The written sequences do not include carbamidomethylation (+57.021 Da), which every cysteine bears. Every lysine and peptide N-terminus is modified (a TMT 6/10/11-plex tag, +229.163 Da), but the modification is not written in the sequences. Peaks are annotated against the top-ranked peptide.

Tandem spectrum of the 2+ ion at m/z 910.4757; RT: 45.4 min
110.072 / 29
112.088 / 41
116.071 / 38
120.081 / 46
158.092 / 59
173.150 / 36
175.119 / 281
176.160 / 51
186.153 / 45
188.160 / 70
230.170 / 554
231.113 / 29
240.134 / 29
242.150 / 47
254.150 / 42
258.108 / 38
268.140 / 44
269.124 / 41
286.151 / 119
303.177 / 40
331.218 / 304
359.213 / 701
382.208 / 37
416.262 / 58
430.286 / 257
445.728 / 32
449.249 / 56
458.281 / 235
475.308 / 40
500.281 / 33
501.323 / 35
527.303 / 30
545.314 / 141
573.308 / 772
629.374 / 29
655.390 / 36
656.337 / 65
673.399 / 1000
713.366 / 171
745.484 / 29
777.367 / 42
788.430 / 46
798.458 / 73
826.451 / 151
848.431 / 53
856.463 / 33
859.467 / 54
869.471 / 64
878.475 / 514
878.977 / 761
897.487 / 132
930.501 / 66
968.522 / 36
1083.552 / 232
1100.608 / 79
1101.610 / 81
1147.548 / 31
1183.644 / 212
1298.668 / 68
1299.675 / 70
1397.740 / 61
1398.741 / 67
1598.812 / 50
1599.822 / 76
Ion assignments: 175.119 y1; 303.177 y2; 416.262 y3; 673.399 y6; 788.430 y7; 859.467 y8; 930.501 y9; 1100.608 y11; 359.213 b1; 458.281 b2; 573.308 b3; 777.367 b5; 1147.548 b9; 158.092 y1-NH3; 286.151 y2-NH3; 500.281 y4-NH3; 655.390 y6-H2O; 1183.644 y12-CH4SO; 1298.668 y13-CH4SO; 1397.740 y14-CH4SO; 713.366 b5-CH4SO; 826.451 b6-CH4SO; 897.487 b7-CH4SO; 968.522 b8-CH4SO; 1083.552 b9-CH4SO; 331.218 a1; 430.286 a2; 545.314 a3; 878.475 p-CH4SO++; 242.150 internal LQ; 258.108 internal AAD; 112.088 imm. R-NH3; 230.170 whole tag; 878.977 p-CH4SO++ 13C; 1101.610 y11 13C; 1299.675 y13-CH4SO 13C; 1398.741 y14-CH4SO 13C
Top hit: EVDM(+15.99)GLAADVGTLQR [99%]
Modifications: oxidation on M4 | Elemental formula: C73[13C]4H131N20[15N]O27S | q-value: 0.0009 | Source protein: Delta(3,5)-Delta(2,4)-dienoyl-CoA isomerase, mitochondrial (Ech1, O35459) | Position in protein: 196-210 | Taxon: Mus musculus | Neutral mass: 1818.937 Da

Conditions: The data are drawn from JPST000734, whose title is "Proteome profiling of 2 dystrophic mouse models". Sample source (organism): Mus musculus. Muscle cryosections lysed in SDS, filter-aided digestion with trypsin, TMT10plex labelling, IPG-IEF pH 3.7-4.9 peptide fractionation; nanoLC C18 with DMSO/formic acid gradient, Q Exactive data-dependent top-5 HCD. Experimental condition: strain: C57BL/6 background; material: tibialis anterior muscle; health: mixed: healthy and Duchenne muscular dystrophy models; multiplexed genotypes: wild type, mdx, mdx52 (3 mice each); fraction: IEF fraction 08. Peptides were produced with trypsin as the protease. Instrument = Q Exactive; fragmentation = HCD.